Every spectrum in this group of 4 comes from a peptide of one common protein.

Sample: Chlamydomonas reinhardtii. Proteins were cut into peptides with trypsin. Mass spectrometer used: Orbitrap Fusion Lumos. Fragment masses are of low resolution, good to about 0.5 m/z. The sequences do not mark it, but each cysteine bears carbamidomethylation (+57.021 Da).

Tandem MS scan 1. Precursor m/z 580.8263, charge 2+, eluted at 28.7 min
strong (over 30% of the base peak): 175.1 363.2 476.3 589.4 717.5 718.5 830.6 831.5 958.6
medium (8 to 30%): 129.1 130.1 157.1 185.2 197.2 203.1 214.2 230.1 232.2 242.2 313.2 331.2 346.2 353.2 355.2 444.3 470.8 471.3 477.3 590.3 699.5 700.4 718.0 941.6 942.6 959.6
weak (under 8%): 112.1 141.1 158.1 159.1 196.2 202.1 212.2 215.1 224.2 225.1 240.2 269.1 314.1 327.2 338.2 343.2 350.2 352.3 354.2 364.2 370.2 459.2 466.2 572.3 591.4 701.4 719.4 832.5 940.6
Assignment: TTQLQIIMGR
Assignment confidence: secure, 99%
Fragment annotation: {"157.1": "y1-H2O", "175.1": "y1 or a2", "185.2": "b2-H2O", "203.1": "b2", "214.2": "y2-H2O", "232.2": "y2", "313.2": "b3-H2O", "331.2": "b3", "346.2": "y3-NH3", "363.2": "y3", "364.2": "y3 M+1", "444.3": "b4", "459.2": "y4-NH3", "476.3": "y4", "477.3": "y4 M+1", "589.4": "y5", "590.3": "y5 M+1", "699.5": "y6-H2O", "700.4": "y6-NH3", "701.4": "y6-NH3 M+1", "717.5": "y6", "830.6": "y7", "831.5": "y7 M+1", "940.6": "y8-H2O", "941.6": "y8-NH3", "942.6": "y8-NH3 M+1", "958.6": "y8", "959.6": "y8 M+1"}

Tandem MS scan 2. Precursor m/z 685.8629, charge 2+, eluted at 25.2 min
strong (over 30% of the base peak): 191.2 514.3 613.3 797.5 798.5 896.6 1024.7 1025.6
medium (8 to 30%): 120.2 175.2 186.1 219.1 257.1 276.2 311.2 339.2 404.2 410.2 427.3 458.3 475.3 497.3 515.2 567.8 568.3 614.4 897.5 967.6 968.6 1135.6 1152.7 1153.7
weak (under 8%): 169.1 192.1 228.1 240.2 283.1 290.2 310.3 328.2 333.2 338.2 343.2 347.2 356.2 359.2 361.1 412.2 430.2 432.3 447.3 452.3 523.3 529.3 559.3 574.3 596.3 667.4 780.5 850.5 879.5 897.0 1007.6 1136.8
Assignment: AFQGAVIAVSHDR
Assignment confidence: secure, 99%
Fragment annotation: {"120.2": "imm. F", "175.2": "y1", "191.2": "a2", "219.1": "b2", "290.2": "y2", "347.2": "b3", "404.2": "b4", "410.2": "y3-NH3", "427.3": "y3", "447.3": "a5", "458.3": "b5-NH3", "475.3": "b5", "497.3": "y4-NH3", "514.3": "y4", "515.2": "y4 M+1", "567.8": "y11-H2O^2", "574.3": "b6", "596.3": "y5-NH3", "613.3": "y5", "614.4": "y5 M+1", "667.4": "y6-NH3", "780.5": "y7-NH3", "797.5": "y7", "798.5": "y7 M+1", "879.5": "y8-NH3", "896.6": "y8", "967.6": "y9", "968.6": "y9 M+1", "1007.6": "y10-NH3", "1024.7": "y10", "1025.6": "y10 M+1", "1135.6": "y11-NH3", "1136.8": "y11-NH3 M+1", "1152.7": "y11", "1153.7": "y11 M+1"}

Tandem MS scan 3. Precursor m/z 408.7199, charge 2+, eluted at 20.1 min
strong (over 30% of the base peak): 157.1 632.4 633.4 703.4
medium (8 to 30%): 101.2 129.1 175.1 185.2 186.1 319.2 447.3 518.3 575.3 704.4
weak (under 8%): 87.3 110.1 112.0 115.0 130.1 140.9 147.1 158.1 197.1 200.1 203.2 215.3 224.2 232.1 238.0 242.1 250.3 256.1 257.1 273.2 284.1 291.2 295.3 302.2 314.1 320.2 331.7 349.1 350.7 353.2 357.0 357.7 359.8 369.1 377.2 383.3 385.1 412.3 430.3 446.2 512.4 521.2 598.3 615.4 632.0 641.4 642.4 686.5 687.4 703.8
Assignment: LAGGAQSGR
Assignment confidence: secure, 99%
Fragment annotation: {"157.1": "a2", "175.1": "y1", "185.2": "b2", "232.1": "y2", "242.1": "b3", "302.2": "y3-NH3", "319.2": "y3", "430.3": "y4-NH3", "447.3": "y4", "518.3": "y5", "575.3": "y6", "632.4": "y7", "633.4": "y7 M+1", "642.4": "b8", "703.4": "y8"}

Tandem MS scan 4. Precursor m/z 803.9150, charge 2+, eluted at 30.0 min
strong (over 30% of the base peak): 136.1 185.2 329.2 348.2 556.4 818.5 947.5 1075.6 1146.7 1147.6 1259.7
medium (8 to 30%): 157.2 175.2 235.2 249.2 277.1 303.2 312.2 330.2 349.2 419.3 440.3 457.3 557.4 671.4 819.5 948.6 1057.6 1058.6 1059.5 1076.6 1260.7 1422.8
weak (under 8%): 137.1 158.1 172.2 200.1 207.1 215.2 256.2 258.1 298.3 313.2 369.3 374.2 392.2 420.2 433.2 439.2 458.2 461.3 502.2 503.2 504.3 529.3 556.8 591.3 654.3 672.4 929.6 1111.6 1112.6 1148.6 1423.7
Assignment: IAYLAQEFDVQPGR
Assignment confidence: secure, 99%
Fragment annotation: {"136.1": "imm. Y", "157.2": "a2 or y1-H2O", "175.2": "y1", "185.2": "b2", "215.2": "y2-NH3", "312.2": "y3-NH3", "329.2": "y3", "348.2": "b3", "433.2": "a4", "439.2": "y4-H2O", "440.3": "y4-NH3", "457.3": "y4", "458.2": "y4 M+1", "461.3": "b4", "529.3": "y9-H2O^2", "556.4": "y5", "654.3": "y6-NH3", "671.4": "y6", "672.4": "y6 M+1", "818.5": "y7", "819.5": "y7 M+1", "929.6": "y8-H2O", "947.5": "y8", "948.6": "y8 M+1", "1057.6": "y9-H2O", "1058.6": "y9-NH3", "1059.5": "y9-NH3 M+1", "1075.6": "y9", "1076.6": "y9 M+1", "1146.7": "y10", "1147.6": "y10 M+1", "1259.7": "y11", "1260.7": "y11 M+1", "1422.8": "y12", "1423.7": "y12 M+1"}

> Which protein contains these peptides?
ABC transporter domain-containing protein (CHLRE_08g372250v5, A0A2K3DH98).

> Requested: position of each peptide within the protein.
TTQLQIIMGR (157-166), IAYLAQEFDVQPGR (183-196), LAGGAQSGR (396-404), AFQGAVIAVSHDR (608-620).

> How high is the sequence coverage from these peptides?
46 of 706 residues, which is 7%.